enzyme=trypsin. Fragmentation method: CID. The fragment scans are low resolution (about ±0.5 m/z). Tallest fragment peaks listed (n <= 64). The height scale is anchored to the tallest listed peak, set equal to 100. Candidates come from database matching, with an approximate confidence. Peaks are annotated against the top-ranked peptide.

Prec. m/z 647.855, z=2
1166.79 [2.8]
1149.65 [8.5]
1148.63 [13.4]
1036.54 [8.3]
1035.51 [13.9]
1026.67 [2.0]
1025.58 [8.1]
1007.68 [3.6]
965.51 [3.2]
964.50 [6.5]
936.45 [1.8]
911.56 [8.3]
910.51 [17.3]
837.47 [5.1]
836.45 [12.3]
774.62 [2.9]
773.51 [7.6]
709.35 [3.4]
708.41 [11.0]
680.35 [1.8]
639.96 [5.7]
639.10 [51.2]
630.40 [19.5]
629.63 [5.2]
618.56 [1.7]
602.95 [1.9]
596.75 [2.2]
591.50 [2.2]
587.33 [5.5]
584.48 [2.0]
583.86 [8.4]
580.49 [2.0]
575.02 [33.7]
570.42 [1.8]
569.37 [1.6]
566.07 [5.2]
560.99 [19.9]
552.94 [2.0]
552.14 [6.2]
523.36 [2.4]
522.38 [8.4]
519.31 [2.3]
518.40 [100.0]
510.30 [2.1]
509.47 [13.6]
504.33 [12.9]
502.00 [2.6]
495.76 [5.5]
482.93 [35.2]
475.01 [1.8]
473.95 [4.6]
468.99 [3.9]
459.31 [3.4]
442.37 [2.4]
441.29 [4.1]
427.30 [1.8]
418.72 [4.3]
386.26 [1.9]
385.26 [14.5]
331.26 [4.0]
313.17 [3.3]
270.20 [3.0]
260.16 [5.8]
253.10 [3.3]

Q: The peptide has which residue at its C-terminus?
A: Lysine, symbol K.

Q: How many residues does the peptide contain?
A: 10 residues in total.

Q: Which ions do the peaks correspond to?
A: 253.10 = b2-NH3 | 260.16 = y2 | 270.20 = b2 | 313.17 = y3-H2O | 331.26 = y3 | 385.26 = b3 | 386.26 = b3 13C | 441.29 = y4-H2O | 459.31 = y4 | 482.93 = b7++ | 504.33 = b4-H2O | 509.47 = b8-H2O++ | 518.40 = b8++ | 522.38 = b4 | 523.36 = b4 13C | 575.02 = b9++ | 587.33 = y5 | 591.50 = y9++ | 639.10 = prec-H2O++ | 708.41 = b5 | 709.35 = b5 13C | 773.51 = y6 | 774.62 = y6 13C | 836.45 = b6 | 837.47 = b6 13C | 910.51 = y7 | 911.56 = y7 13C | 964.50 = b7 | 965.51 = b7 13C | 1025.58 = y8 | 1026.67 = y8 13C | 1035.51 = b8 | 1036.54 = b8 13C | 1148.63 = b9 | 1149.65 = b9 13C

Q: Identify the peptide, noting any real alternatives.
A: IRDHWQQALK
Confidence: almost certain

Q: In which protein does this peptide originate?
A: YhaN AAA domain-containing protein (NWMN_1735, A0A0H3K8Z9), residues 547 to 556.

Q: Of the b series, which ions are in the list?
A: b2, b3, b4, b5, b6, b7, b8 and b9.